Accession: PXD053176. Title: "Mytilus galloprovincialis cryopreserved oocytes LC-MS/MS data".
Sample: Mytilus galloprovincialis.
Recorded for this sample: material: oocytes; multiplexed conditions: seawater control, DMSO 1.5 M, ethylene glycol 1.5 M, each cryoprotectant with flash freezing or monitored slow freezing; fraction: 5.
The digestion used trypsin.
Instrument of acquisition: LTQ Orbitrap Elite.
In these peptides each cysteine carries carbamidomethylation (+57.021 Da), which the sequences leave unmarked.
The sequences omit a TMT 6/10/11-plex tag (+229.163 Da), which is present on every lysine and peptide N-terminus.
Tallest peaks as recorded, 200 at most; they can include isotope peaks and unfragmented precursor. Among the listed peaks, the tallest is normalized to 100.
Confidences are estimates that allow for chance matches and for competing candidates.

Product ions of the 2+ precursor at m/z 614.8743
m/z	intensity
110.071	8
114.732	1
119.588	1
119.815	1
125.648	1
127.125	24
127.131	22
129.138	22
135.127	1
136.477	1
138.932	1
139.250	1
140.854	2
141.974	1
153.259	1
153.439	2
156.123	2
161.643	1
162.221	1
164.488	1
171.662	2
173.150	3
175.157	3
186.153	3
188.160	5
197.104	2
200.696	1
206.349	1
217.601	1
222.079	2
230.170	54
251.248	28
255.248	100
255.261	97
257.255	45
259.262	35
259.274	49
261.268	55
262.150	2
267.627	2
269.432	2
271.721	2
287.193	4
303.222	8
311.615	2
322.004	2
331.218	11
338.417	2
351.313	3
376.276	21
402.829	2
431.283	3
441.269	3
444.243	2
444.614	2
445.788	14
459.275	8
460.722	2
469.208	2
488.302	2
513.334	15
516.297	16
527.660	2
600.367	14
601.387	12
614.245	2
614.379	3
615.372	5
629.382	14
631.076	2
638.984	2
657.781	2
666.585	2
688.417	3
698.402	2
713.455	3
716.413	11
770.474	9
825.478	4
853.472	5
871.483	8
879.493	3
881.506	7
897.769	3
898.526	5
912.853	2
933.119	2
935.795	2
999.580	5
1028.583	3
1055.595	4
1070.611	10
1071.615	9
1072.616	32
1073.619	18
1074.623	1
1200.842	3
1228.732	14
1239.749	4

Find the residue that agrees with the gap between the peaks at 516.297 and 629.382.
It works out to 113.085, which fits leucine or isoleucine (L/I) (residue mass 113.084).

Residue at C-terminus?
It is lysine (K).

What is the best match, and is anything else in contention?
TQGLSHK
Estimated probability: 0.99

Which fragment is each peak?
cleaved tag = 230.170, reporter = 127.125, reporter = 129.138, reporter = 127.131, y1 = 376.276, b3 = 516.297, y2 = 513.334, y3 = 600.367, p = 1228.732, b4 = 629.382, a4 = 601.387, b1 = 331.218, b5 = 716.413, y5 = 770.474, b2 = 459.275, immonium H = 110.071, a1 = 303.222, y6-NH3 = 881.506, b6 = 853.472, y6 = 898.526, a6 = 825.478, a5 = 688.417, a2 = 431.283, y4 = 713.455, b2-H2O = 441.269, b5-H2O = 698.402, a3 = 488.302

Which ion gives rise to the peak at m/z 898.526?
The peak at m/z 898.526 is y6: the last 6 residues (QGLSHK), charge 1+.

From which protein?
Peptidase M12A domain-containing protein (MGAL_10B069747, A0A8B6DRB2), residues 218 to 224.